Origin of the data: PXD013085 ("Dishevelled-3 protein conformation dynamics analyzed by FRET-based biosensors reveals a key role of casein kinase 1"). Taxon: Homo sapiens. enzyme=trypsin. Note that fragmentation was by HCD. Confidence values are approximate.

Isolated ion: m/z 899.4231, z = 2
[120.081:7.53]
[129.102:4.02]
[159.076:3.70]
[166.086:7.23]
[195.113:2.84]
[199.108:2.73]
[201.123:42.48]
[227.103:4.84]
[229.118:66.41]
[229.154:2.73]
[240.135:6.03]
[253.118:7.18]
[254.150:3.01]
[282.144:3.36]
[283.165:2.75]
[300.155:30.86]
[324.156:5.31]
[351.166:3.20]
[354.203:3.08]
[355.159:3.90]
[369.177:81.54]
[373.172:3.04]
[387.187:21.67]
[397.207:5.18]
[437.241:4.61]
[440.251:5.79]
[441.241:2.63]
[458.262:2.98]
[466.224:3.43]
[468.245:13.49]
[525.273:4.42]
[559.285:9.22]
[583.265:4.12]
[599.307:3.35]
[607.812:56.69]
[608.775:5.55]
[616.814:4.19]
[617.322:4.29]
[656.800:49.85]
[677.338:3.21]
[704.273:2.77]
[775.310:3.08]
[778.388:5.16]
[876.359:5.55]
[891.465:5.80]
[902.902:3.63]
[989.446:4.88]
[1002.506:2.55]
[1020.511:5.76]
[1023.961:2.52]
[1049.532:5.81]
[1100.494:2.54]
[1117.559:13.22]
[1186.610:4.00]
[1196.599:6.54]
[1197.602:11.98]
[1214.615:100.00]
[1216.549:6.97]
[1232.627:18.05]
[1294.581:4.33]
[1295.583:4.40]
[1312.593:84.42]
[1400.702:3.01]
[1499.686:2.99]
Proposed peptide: DLASVPPELTAS[Phospho]RQSF (85%); or DLASVPPELTASRQS[Phospho]F (15%)
Formula: C75H121N20O29P | Intensity explained: 82% | Bonds covered: 10 of 15 | Species: Homo sapiens | Neutral mass: 1796.832 Da | Residues whose order the peaks leave open: D1-L2, P6-E8, S12-Q14
Ion assignments (first sequence): 120.081 [imm F]; 159.076 [int. AS]; 166.086 [y1+]; 195.113 [int. PP]; 199.108 [int. PE-CO]; 201.123 [a2+]; 227.103 [int. PE]; 229.118 [b2+]; 253.118 [y2+]; 282.144 [b3-H2O+]; 300.155 [b3+]; 324.156 [int. PPE]; 369.177 [b4-H2O+]; 387.187 [b4+]; 437.241 [int. PPEL]; 468.245 [b5-H2O+]; 559.285 [y10-H3PO4++]; 607.812 [y11-H3PO4++]; 656.800 [y11++]; 677.338 [y6-H3PO4+]; 704.273 [y5+]; 775.310 [y6+]; 778.388 [y7-H3PO4+]; 876.359 [y7+]; 891.465 [y8-H3PO4+]; 989.446 [y8+]; 1020.511 [y9-H3PO4+]; 1117.559 [y10-H3PO4+]; 1214.615 [y11-H3PO4+]; 1294.581 [y11-H2O+]; 1295.583 [y11-H2O+ iso1]; 1312.593 [y11+]